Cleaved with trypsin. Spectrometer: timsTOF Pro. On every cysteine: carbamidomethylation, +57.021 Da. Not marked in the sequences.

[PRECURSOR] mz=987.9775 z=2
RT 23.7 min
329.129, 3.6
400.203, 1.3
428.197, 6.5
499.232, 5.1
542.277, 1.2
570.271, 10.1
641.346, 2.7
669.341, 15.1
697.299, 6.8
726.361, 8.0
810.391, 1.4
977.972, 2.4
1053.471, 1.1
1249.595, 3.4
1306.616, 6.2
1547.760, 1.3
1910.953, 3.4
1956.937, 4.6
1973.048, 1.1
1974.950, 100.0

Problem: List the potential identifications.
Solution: CPAVAAVGPVENLPDYM[Oxidation]R
Confidence: secure

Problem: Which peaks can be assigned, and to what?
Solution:
- 329.13: b3
- 400.20: a4
- 428.20: b4
- 499.23: b5
- 542.28: a6
- 570.27: b6
- 641.35: a7
- 669.34: b7
- 697.30: y5
- 726.36: b8
- 810.39: y6
- 1053.47: y8
- 1249.60: y10
- 1306.62: y11
- 1547.76: y14
- 1974.95: prec

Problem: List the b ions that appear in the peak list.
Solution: b3, b4, b5, b6, b7 and b8.

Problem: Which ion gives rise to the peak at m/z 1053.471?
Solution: m/z 1053.471: y8, the last 8 residues (ENLPDYMR), charge 1+.